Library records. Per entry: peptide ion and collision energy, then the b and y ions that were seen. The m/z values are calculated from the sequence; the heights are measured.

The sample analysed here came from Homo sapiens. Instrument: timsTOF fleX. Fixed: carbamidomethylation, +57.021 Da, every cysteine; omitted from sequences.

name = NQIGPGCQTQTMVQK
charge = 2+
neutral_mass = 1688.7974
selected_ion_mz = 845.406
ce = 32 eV
{275.171, 909} y2;
{356.193, 920} b3;
{374.240, 500} y3;
{413.214, 1000} b4;
{505.280, 580} y4;
{510.267, 807} b5;
{567.289, 545} b6;
{606.328, 636} y5;
{956.425, 523} b9;
{1277.598, 511} y11;
{1316.572, 409} b12;
{1334.619, 795} y12;
{1415.641, 364} b13
END

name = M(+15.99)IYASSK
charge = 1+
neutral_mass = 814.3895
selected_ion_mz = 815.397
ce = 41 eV
{321.177, 244} y3;
{392.214, 461} y4;
{424.190, 748} b3;
{555.277, 1000} y5;
{582.259, 539} b5
END

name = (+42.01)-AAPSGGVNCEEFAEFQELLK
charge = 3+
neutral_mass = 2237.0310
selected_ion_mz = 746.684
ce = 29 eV
{453.750, 758} y7++;
{483.220, 310} b6;
{562.803, 643} y9++;
{630.382, 529} y5;
{777.451, 782} y6;
{906.493, 1000} y7;
{977.530, 241} y8;
{1027.480, 506} y18++;
{1124.599, 540} y9;
{1253.641, 494} y10
END

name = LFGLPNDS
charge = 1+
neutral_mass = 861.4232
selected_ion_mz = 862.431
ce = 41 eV
{261.160, 104} b2;
{318.181, 226} b3;
{335.120, 183} y3;
{431.265, 122} b4;
{432.173, 1000} y4;
{528.318, 130} b5;
{545.257, 189} y5;
{602.278, 168} y6;
{642.361, 114} b6;
{749.346, 138} y7;
{757.388, 173} b7
END

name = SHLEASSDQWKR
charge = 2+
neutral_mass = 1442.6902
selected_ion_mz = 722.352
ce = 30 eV
{225.098, 610} b2;
{538.262, 695} b5;
{625.294, 1000} b6;
{732.379, 512} y5;
{827.353, 110} b8;
{906.443, 598} y7;
{977.480, 439} y8;
{1106.522, 854} y9;
{1219.607, 159} y10;
{1269.586, 256} b11
END

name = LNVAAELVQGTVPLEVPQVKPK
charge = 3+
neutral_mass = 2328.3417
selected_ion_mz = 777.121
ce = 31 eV
{228.134, 341} b2;
{327.203, 1000} b3;
{398.240, 812} b4;
{469.277, 205} b5;
{567.848, 466} y10++;
{598.320, 290} b6;
{617.382, 409} y11++;
{696.417, 795} y13++;
{696.440, 409} y6;
{711.404, 244} b7;
{760.446, 557} y14++;
{795.509, 256} y7;
{809.980, 653} y15++;
{810.472, 381} b8;
{866.522, 568} y16++;
{924.551, 347} y8;
{931.043, 108} y17++;
{938.531, 142} b9;
{966.562, 455} y18++;
{995.552, 358} b10;
{1002.080, 426} y19++;
{1037.635, 375} y9;
{1051.615, 335} y20++;
{1134.688, 625} y10;
{1391.826, 51} y13
END

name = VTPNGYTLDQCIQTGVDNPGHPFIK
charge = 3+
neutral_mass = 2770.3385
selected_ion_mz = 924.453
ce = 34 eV
{455.251, 579} y8++;
{469.241, 333} b5;
{504.318, 640} y4;
{590.809, 667} y11++;
{632.304, 1000} b6;
{698.398, 79} y6;
{705.362, 562} y13++;
{795.451, 430} y7;
{846.436, 579} b8;
{905.949, 193} y16++;
{909.494, 377} y8;
{961.463, 246} b9;
{963.462, 482} y17++;
{1024.521, 237} y9;
{1070.528, 421} y19++;
{1123.589, 88} y10;
{1134.521, 798} b21++;
{1152.060, 535} y20++;
{1180.571, 667} y21++;
{1180.611, 710} y11;
{1281.659, 482} y12;
{1286.118, 526} y23++
END